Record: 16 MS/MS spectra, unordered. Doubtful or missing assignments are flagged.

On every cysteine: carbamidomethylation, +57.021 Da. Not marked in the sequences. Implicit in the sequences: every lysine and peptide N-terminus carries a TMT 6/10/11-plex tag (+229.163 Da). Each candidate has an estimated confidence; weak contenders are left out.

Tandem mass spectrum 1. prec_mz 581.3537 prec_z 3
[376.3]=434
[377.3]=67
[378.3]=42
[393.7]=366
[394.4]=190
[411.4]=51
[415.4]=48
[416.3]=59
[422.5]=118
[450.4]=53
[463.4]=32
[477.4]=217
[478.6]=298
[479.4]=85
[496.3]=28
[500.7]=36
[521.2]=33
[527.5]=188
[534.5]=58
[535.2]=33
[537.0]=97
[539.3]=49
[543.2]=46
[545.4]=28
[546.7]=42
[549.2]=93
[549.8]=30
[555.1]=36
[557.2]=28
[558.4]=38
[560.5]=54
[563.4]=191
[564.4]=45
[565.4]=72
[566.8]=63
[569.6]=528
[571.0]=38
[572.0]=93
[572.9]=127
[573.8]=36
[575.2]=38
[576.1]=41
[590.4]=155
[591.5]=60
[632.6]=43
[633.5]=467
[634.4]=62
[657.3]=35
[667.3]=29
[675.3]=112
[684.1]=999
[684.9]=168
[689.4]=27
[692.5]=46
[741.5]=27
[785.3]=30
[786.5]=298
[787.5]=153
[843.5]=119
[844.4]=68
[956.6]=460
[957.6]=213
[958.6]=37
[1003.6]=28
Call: SEAASPALPVITK
Estimated probability: 99%
Peak assignments:
376.3,y1
377.3,y1 13C
393.7,y5²⁺
422.5,b7²⁺
450.4,y6²⁺
477.4,y2
478.6,b8²⁺
527.5,b9²⁺
534.5,y8²⁺
590.4,y3
591.5,y3 13C
633.5,b11²⁺
675.3,b5 or b12-H2O²⁺
684.1,b12²⁺
689.4,y4
786.5,y5
787.5,y5 13C
843.5,b7
844.4,b7 13C
956.6,b8
957.6,b8 13C

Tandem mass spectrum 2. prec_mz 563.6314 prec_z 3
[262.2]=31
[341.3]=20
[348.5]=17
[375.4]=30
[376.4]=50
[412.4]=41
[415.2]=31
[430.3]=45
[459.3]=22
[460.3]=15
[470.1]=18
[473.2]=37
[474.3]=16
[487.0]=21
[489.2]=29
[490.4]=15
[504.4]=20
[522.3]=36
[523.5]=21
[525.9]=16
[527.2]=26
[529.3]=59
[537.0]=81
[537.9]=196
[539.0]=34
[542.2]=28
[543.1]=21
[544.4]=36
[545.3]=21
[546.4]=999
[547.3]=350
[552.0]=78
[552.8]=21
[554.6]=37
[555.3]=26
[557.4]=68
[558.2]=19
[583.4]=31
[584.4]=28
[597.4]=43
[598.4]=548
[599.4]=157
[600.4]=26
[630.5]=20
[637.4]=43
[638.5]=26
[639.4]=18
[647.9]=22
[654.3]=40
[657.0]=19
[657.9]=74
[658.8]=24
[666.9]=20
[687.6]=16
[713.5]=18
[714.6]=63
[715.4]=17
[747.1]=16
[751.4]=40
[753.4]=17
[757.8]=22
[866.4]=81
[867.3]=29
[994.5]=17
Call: SLPAPQDNDFLSR
Estimated probability: 99%
Peak assignments:
262.2,y2
375.4,y3
376.4,y6²⁺
430.3,b2
522.3,y4
546.4,y9²⁺
598.4,b4
599.4,b4 13C
637.4,y5
657.9,b10²⁺
751.4,y6
866.4,y7
867.3,y7 13C
994.5,y8

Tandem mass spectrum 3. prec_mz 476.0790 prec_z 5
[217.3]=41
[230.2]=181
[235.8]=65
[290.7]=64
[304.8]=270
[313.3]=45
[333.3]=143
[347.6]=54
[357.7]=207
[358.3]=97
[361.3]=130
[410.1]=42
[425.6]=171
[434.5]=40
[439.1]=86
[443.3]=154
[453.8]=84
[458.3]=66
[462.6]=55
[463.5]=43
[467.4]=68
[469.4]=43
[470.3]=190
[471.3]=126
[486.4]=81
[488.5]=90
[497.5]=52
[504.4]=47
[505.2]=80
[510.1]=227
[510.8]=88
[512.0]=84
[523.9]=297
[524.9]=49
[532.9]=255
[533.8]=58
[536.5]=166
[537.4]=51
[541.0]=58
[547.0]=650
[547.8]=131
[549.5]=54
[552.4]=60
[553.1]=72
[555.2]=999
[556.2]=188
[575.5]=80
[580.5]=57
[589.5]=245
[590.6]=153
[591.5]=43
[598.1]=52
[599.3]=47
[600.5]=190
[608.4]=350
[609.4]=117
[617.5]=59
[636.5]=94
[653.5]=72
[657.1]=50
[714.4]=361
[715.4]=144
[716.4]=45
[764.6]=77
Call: LQHLQGSALQKPFHASR
Estimated probability: 99%
Peak assignments:
304.8,b3²⁺
333.3,y3
357.7,y6²⁺
361.3,b4²⁺
425.6,b5²⁺
443.3,a2
453.8,b6²⁺
470.3,y4
523.9,b8-H2O²⁺
532.9,b8²⁺
536.5,y7²⁺
555.2,b11³⁺
589.5,b9²⁺
600.5,y8²⁺
608.4,b3
609.4,b3 13C
617.5,y5
653.5,b10²⁺
714.4,y6
715.4,y6 13C
764.6,y12²⁺

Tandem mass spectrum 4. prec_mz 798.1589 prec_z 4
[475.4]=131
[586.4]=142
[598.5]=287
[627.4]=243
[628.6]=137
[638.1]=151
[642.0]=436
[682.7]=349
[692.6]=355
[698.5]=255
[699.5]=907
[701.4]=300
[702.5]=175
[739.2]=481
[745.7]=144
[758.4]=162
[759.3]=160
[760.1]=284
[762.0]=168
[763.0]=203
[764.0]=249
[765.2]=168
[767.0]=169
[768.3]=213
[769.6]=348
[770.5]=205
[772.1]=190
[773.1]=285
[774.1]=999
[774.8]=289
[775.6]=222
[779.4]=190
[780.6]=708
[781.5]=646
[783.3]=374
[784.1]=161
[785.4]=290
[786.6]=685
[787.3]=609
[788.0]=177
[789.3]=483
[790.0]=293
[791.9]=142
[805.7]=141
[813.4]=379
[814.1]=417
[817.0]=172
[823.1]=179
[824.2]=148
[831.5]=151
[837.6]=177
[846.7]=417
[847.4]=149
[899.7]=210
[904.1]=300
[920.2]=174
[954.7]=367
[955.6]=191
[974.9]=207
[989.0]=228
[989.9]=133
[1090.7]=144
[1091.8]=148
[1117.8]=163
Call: VSQQELLSVDESVYTPDSDVAAPQINR
Estimated probability: 90%
Peak assignments:
627.4,y5
642.0,y12²⁺
692.6,y13²⁺
698.5,y6
769.6,y7
770.5,y7 13C
774.1,y14²⁺
813.4,b13-H2O²⁺
904.1,b14²⁺
954.7,b15²⁺
989.0,y18²⁺

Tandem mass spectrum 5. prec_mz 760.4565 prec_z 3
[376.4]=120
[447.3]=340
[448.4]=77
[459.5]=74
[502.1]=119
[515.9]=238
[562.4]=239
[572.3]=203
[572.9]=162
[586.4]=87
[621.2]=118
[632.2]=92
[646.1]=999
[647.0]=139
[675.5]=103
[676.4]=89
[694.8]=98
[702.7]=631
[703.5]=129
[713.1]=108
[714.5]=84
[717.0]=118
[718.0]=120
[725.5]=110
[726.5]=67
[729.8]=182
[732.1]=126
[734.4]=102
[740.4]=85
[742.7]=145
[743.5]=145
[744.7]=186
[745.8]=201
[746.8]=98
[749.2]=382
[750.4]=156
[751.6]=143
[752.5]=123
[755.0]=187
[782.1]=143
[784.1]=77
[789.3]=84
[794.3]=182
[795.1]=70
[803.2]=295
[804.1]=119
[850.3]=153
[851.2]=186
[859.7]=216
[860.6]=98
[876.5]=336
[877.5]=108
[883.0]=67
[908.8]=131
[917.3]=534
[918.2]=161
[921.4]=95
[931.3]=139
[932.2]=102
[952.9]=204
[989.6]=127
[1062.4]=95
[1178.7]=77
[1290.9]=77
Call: EKNSILFLNSLDAK
Estimated probability: 98%
Peak assignments:
376.4,y1
447.3,y2
448.4,y2 13C
459.5,b4²⁺
515.9,b5²⁺
562.4,y3
572.3,b6²⁺
646.1,b7²⁺
675.5,y4
702.7,b8²⁺
725.5,y11²⁺
803.2,b10²⁺
859.7,b11²⁺
876.5,y6
877.5,y6 13C
917.3,b12²⁺
989.6,y7
1290.9,b7

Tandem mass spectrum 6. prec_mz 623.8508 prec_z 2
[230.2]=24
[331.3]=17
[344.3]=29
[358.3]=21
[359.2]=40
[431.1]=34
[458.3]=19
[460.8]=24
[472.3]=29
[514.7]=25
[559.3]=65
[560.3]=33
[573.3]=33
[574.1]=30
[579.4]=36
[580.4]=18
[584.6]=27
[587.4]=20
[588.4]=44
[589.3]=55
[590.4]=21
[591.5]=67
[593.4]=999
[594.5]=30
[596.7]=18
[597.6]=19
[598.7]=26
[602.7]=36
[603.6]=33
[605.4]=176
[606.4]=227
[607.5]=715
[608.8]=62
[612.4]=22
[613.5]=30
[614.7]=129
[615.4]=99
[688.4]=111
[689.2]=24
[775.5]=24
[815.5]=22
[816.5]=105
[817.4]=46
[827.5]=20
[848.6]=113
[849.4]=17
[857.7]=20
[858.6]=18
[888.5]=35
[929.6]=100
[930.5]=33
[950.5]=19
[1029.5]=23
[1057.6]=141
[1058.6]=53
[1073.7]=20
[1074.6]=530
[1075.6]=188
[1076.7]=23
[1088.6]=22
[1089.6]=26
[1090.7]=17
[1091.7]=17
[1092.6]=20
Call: ELSEDIRR
Estimated probability: 70%
Next best: none of these, probability 30%
Peak assignments:
359.2,b1
472.3,b2
614.7,precursor-H2O²⁺
688.4,y5 or b4

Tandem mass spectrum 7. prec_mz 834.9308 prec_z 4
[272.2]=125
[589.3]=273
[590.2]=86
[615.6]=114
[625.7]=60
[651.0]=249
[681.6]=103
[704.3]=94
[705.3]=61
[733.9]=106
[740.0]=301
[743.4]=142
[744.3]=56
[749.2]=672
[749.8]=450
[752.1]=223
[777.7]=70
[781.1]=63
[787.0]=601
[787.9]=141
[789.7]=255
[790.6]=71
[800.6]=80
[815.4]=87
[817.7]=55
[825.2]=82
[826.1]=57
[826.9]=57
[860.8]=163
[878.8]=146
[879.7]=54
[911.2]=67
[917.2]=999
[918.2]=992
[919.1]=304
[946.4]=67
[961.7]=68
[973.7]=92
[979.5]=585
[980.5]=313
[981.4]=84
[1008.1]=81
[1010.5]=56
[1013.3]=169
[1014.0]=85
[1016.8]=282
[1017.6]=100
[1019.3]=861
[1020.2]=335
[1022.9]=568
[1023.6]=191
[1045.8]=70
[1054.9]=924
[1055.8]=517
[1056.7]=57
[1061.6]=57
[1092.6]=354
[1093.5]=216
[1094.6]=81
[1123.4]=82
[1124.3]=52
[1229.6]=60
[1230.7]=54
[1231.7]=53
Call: APVIRPGGTLGLSEAADSDAHLFQDSTEPR
Estimated probability: 99%
Peak assignments:
272.2,y2
589.3,y5
590.2,y5 13C
615.6,y10²⁺
651.0,y11²⁺
681.6,b12²⁺
704.3,y6
749.2,b21³⁺
752.1,y13²⁺
787.0,b22³⁺
789.7,b14²⁺
815.4,y7-NH3
825.2,b15²⁺
860.8,b16²⁺
878.8,b24³⁺
917.2,b25³⁺
979.5,y8
980.5,y8 13C
1013.3,y29³⁺
1019.3,b19²⁺
1022.9,b28³⁺
1054.9,b20²⁺
1061.6,b9-NH3
1092.6,y9
1093.5,y9 13C
1123.4,b21²⁺
1229.6,y10
1230.7,y10 13C

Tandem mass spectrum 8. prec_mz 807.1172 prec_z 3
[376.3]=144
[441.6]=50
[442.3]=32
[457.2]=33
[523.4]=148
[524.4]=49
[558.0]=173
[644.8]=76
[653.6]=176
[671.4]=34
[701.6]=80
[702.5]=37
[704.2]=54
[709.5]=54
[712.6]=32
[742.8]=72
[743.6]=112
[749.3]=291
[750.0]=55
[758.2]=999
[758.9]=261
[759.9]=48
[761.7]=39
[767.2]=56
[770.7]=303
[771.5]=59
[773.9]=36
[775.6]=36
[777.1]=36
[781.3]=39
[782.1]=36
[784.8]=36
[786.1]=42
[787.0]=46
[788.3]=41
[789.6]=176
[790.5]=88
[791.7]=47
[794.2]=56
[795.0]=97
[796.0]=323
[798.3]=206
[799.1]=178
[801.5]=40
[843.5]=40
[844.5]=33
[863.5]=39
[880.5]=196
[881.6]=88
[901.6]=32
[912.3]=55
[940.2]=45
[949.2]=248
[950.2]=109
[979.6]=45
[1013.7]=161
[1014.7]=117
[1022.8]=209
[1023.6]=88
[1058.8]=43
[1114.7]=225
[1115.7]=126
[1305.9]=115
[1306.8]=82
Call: ELAQATGLTPTQVGNWFK
Estimated probability: 99%
Peak assignments:
376.3,y1
523.4,y2
524.4,y2 13C
558.0,b9²⁺
653.6,y9²⁺
671.4,b4
704.2,y10²⁺
709.5,y3
770.7,b13²⁺
843.5,b6
863.5,y5-NH3
880.5,y5
881.6,y5 13C
949.2,b16²⁺
979.6,y6
1013.7,b8
1014.7,b8 13C
1022.8,b17²⁺
1114.7,b9
1115.7,b9 13C
1305.9,y9
1306.8,y9 13C

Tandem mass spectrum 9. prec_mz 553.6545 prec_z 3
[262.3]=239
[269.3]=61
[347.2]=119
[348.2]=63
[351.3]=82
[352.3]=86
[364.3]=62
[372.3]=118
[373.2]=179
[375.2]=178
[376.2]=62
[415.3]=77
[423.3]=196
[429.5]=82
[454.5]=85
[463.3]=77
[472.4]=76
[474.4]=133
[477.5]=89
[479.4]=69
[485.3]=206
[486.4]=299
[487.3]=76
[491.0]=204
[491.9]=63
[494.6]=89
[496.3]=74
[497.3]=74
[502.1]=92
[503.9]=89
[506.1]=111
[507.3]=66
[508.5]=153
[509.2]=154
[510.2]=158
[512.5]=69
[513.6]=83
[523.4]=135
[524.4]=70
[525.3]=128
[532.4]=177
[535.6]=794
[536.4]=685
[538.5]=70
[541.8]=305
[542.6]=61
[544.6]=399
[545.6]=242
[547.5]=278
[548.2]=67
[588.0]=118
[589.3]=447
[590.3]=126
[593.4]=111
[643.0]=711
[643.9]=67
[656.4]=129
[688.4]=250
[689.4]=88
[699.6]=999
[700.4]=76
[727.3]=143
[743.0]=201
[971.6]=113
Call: LSLLADEVDVLSR
Estimated probability: 90%
Peak assignments:
262.3,y2
375.2,y3
376.2,y3 13C
474.4,y4
477.5,b7-H2O²⁺
486.4,b7²⁺
502.1,y9²⁺
535.6,b8²⁺
589.3,y5
590.3,y5 13C
593.4,b9²⁺
643.0,b10²⁺
688.4,y6
689.4,y6 13C
699.6,b11²⁺
743.0,b12²⁺
971.6,b7

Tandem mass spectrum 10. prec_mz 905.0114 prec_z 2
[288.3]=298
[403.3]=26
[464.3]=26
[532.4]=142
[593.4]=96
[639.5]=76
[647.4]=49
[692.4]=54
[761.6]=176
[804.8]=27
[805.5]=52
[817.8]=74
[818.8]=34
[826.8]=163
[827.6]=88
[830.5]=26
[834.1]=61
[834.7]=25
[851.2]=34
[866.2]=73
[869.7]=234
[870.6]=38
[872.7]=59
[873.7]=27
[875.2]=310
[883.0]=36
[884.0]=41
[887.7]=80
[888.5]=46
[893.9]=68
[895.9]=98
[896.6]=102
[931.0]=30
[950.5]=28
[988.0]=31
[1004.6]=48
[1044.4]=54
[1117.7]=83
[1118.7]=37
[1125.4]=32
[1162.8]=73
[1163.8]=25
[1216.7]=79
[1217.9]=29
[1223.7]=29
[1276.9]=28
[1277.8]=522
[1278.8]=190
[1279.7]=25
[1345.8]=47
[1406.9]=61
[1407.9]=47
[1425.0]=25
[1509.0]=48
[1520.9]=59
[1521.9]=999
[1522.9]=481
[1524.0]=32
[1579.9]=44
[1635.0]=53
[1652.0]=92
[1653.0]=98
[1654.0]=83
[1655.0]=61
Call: AYEVLKDEDLR
Estimated probability: 99%
Peak assignments:
288.3,y2
403.3,y3
464.3,b2
532.4,y4
593.4,b3
647.4,y5
692.4,b4
761.6,b9²⁺
805.5,b5
895.9,precursor-H2O²⁺
1004.6,y6
1117.7,y7
1118.7,y7 13C
1162.8,b6
1163.8,b6 13C
1216.7,y8
1217.9,y8 13C
1277.8,b7
1278.8,b7 13C
1345.8,y9
1406.9,b8
1407.9,b8 13C
1509.0,y10
1521.9,b9
1522.9,b9 13C
1635.0,b10

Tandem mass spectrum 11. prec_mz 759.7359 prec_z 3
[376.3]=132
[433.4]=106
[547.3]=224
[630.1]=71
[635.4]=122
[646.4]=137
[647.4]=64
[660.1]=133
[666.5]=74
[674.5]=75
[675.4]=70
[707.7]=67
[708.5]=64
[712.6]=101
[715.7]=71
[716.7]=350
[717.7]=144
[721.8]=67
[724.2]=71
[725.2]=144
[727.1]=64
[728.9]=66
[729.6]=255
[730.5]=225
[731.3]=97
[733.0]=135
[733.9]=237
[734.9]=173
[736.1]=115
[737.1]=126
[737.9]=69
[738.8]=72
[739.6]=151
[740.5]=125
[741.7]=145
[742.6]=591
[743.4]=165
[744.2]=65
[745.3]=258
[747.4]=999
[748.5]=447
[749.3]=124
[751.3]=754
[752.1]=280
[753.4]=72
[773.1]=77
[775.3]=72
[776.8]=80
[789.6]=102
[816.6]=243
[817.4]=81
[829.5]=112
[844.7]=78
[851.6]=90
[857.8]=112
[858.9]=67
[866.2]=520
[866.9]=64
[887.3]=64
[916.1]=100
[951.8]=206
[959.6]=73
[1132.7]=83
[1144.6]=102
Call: DVTGNTEWWLAEVNGK
Estimated probability: 99%
Peak assignments:
376.3,y1
433.4,y2
547.3,y3
646.4,y4
647.4,y4 13C
660.1,b9²⁺
666.5,y9²⁺
716.7,b10²⁺
775.3,y5
816.6,b12²⁺
829.5,y6-NH3 or y12-H2O²⁺
866.2,b13²⁺
866.9,y13²⁺
951.8,b15²⁺
959.6,y7
1132.7,b8

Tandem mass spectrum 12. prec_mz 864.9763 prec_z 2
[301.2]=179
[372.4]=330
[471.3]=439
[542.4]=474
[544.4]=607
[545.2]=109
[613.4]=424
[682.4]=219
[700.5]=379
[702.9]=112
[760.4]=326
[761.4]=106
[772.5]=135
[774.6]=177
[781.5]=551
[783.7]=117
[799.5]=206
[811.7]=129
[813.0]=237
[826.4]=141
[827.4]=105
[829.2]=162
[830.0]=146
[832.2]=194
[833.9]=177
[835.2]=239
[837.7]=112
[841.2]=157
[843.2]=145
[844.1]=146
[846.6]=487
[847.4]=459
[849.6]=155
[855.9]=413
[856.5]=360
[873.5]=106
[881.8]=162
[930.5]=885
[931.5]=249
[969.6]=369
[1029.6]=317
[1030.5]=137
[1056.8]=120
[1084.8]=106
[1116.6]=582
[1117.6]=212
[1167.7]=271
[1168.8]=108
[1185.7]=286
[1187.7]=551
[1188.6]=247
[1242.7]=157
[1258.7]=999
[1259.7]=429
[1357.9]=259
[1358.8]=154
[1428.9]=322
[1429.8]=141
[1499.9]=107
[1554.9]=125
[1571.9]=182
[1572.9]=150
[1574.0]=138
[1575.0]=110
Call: AAVAASVGLSEGPAGSR
Estimated probability: 99%
Peak assignments:
301.2,b1
372.4,b2
471.3,b3
542.4,b4
544.4,y6
545.2,y6 13C
613.4,b5
682.4,b6-H2O
700.5,b6
760.4,y8
761.4,y8 13C
781.5,b7-H2O
799.5,b7
855.9,precursor-H2O²⁺
873.5,y9
930.5,y10
931.5,y10 13C
969.6,b9
1029.6,y11
1030.5,y11 13C
1056.8,b10
1116.6,y12
1117.6,y12 13C
1167.7,b11-H2O
1168.8,b11-H2O 13C
1185.7,b11
1187.7,y13
1188.6,y13 13C
1242.7,b12
1258.7,y14
1259.7,y14 13C
1357.9,y15
1358.8,y15 13C
1428.9,y16
1429.8,y16 13C
1554.9,b16

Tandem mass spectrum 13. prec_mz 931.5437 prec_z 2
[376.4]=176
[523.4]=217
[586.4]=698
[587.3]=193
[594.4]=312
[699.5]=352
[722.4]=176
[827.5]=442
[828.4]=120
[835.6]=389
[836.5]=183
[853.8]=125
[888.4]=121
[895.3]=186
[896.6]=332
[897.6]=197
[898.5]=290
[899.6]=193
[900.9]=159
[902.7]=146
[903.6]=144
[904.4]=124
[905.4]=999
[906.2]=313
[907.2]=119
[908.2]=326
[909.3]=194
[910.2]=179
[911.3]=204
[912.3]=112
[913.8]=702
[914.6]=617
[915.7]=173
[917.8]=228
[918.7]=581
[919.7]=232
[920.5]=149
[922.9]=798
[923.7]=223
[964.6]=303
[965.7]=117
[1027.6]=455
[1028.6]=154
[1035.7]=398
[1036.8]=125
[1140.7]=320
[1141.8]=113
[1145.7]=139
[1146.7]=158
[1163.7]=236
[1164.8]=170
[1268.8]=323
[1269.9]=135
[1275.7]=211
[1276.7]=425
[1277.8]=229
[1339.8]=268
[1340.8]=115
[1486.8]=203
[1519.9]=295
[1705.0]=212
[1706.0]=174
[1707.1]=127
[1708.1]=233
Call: INELQAELQAFK
Estimated probability: 99%
Peak assignments:
376.4,y1
523.4,y2
586.4,b3
587.3,b3 13C
594.4,y3
699.5,b4
722.4,y4
827.5,b5
828.4,b5 13C
835.6,y5
836.5,y5 13C
898.5,b6
899.6,b6 13C
922.9,precursor-H2O²⁺
964.6,y6
965.7,y6 13C
1027.6,b7
1028.6,b7 13C
1035.7,y7
1036.8,y7 13C
1140.7,b8
1141.8,b8 13C
1145.7,y8-H2O
1146.7,y8-NH3
1163.7,y8
1164.8,y8 13C
1268.8,b9
1269.9,b9 13C
1276.7,y9
1277.8,y9 13C
1339.8,b10
1340.8,b10 13C
1486.8,b11
1519.9,y11

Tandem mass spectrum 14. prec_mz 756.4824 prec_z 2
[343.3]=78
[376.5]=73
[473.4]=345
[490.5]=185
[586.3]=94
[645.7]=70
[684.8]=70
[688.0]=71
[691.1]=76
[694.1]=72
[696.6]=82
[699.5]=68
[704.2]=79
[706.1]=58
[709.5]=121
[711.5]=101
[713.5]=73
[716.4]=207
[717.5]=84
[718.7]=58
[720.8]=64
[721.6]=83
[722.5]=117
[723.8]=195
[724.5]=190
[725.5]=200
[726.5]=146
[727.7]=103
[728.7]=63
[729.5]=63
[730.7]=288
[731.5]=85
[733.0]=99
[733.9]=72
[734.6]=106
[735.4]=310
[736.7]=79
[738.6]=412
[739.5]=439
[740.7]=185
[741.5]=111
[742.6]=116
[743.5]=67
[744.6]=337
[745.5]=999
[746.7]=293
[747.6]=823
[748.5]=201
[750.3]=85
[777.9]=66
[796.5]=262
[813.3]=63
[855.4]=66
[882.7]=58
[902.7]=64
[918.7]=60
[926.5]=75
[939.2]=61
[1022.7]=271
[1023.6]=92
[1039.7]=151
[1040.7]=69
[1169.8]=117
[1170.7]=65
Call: LFPEPLLPK
Estimated probability: 99%
Peak assignments:
343.3,b1
473.4,y2
490.5,b2
699.5,y4
716.4,b4
717.5,b4 13C
747.6,precursor-H2O²⁺
796.5,y5 or b5-NH3
926.5,b6
1022.7,y7
1023.6,y7 13C
1039.7,b7
1040.7,b7 13C
1169.8,y8
1170.7,y8 13C

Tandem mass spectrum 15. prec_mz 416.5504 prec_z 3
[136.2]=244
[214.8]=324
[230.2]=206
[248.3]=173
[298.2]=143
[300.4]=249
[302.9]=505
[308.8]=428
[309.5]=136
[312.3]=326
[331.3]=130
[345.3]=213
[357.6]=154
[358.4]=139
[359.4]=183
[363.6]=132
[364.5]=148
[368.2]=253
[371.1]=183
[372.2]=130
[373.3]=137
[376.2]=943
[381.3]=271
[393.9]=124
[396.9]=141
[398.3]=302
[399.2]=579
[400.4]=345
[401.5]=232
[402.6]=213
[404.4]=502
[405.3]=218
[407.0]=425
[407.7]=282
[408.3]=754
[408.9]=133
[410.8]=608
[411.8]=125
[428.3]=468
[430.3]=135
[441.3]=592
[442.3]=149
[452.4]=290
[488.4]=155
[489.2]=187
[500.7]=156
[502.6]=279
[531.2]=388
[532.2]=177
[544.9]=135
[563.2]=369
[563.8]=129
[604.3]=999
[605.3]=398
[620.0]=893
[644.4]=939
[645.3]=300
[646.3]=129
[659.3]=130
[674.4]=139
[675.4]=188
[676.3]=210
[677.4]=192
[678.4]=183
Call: DWLYEHR
Estimated probability: 95%
Peak assignments:
136.2,imm(Y)
302.9,y4²⁺
312.3,y2
345.3,b1
359.4,y5²⁺
404.4,b4²⁺
410.8,precursor-H2O³⁺
441.3,y3
442.3,y3 13C
452.4,y6²⁺
531.2,b2
532.2,b2 13C
604.3,y4
605.3,y4 13C
644.4,b3
645.3,b3 13C

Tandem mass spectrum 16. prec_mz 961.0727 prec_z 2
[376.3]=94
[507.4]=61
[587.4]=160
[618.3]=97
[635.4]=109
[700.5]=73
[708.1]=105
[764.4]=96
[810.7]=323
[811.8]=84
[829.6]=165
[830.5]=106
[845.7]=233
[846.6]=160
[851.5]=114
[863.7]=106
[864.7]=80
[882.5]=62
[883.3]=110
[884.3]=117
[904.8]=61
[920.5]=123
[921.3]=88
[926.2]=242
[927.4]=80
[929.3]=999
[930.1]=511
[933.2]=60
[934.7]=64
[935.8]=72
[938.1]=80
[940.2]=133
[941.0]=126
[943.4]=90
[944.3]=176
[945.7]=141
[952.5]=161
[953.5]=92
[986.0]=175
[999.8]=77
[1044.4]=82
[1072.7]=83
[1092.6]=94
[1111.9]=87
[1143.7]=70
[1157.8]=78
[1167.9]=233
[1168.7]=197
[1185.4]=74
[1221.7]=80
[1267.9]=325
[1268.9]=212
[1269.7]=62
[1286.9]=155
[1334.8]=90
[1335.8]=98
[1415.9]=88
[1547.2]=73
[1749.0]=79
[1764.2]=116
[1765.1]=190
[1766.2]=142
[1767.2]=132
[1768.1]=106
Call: KLEQTVEQMK
Estimated probability: 99%
Peak assignments:
376.3,y1
507.4,y2
587.4,b1
618.3,y3-NH3
635.4,y3
700.5,b2
708.1,b8²⁺
764.4,y4
829.6,b3
830.5,b3 13C
863.7,y5
1092.6,y7
1157.8,b6
1221.7,y8
1286.9,b7
1334.8,y9

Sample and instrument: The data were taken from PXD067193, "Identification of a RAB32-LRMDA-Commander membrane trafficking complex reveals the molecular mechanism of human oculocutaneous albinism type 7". Source species: Homo sapiens. Experimental condition: material: GFP-trap pulldown from cultured cells; treatment: GFP-trap pull-down; method: TMT 10plex, high-pH fractionated, SPS-MS3, Proteome Discoverer result file. Proteolytic enzyme: trypsin. The fragmentation method was CID. Fragment masses are of low resolution, good to about 0.5 m/z.